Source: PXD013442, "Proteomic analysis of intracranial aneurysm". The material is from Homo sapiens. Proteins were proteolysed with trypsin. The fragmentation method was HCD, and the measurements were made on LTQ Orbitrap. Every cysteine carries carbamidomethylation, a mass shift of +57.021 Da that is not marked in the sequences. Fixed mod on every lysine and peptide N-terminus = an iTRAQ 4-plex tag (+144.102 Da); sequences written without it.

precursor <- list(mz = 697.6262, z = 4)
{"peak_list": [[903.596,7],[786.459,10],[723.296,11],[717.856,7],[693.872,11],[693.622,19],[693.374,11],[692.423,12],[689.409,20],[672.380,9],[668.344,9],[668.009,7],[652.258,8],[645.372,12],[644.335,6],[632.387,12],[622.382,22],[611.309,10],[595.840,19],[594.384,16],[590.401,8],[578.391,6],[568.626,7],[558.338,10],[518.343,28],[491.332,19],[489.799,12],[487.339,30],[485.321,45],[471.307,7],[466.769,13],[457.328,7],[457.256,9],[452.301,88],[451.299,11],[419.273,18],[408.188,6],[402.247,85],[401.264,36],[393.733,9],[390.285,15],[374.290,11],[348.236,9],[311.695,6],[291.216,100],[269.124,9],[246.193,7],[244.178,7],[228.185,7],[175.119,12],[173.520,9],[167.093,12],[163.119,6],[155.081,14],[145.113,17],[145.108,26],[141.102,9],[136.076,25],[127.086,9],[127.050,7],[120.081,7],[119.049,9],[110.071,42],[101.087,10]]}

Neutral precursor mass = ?
It is 2786.476 Da, since (m/z − 1.00728) × 4 gives that value.

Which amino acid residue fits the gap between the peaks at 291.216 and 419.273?
The peaks are 128.057 apart, matching glutamine (Q) with residue mass 128.059.

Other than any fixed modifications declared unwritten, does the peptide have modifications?
No.

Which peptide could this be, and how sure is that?
VLQHYQESDKGEELGPGNVQK
Confidence in the match: high, 99%

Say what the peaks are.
{"y1": 291.216, "y2": 419.273, "y3": 518.343, "y4": 632.387, "y5": 689.409, "y6": 786.459, "y6^2": 393.733, "y16^3": 668.344, "b1": 244.178, "b3": 485.321, "b4": 622.382, "b4^2": 311.695, "b6^2": 457.256, "b13^3": 611.309, "b15^3": 668.009, "y2-H2O": 401.264, "y2-NH3": 402.247, "y5-NH3": 672.380, "a3": 457.328, "a4": 594.384, "internal GP-CO": 127.086, "internal GP": 155.081, "internal PGN": 269.124, "immonium H": 110.071, "immonium Y": 136.076}